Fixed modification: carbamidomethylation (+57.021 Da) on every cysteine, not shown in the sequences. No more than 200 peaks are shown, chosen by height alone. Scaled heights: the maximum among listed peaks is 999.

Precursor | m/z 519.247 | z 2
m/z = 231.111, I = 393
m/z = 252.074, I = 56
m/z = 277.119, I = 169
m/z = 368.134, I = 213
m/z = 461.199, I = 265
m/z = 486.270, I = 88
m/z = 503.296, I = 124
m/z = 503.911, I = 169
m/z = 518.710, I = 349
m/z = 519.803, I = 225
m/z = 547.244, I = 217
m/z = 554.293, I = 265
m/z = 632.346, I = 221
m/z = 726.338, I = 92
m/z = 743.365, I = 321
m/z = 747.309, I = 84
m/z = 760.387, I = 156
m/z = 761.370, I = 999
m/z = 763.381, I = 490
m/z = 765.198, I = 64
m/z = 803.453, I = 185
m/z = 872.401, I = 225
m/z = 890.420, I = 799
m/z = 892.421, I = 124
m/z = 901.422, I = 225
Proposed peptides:
- FEEETNLR (99%)
Mods: none; Share of listed intensity explained: 45%; Backbone bonds with an ion: 4 of 7; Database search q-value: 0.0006; Neutral mass: 1036.479 Da; Residues whose order the peaks leave open: T5-R8
Marked peaks: y4 at 503.30, y5 at 632.35, y6 at 761.37, y7 at 890.42, b2 at 277.12, y4-NH3 at 486.27, y6-H2O at 743.37, y7-H2O at 872.40

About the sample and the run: This sample is of Flavobacterium johnsoniae origin. Conditions of this sample: medium: CYE medium. The proteins were cleaved with trypsin. The data come from timsTOF Pro.